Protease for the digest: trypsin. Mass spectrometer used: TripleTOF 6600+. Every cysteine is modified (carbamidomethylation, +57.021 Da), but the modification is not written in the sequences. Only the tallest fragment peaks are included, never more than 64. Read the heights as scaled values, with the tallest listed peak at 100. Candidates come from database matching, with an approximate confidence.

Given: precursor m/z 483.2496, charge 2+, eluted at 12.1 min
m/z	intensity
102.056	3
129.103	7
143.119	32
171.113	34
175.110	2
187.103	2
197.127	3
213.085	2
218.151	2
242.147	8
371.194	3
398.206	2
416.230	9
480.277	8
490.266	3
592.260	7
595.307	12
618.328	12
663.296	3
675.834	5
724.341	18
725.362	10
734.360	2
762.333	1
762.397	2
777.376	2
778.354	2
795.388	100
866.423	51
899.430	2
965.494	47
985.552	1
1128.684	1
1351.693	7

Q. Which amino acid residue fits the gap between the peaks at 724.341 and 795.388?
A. Gap 71.047: alanine (A), residue mass 71.037.

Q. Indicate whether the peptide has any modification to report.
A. No modification to report.

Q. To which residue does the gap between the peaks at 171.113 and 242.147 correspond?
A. Spacing 71.034 -> alanine (A), residue mass 71.037.

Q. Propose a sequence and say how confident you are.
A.
1) VAAEDYIGK - very strong, 99%

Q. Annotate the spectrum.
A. 102.056 Imm-E, 129.103 y1-H2O, 143.119 a2, 171.113 b2, 242.147 b3, 371.194 b4, 398.206 y7²⁺, 480.277 y4, 595.307 y5, 724.341 y6, 777.376 y7-H2O, 778.354 y7-NH3, 795.388 y7, 866.423 y8, 965.494 precursor

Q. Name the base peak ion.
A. That peak, m/z 795.388, is y7: the last 7 residues (AEDYIGK), charge 1+.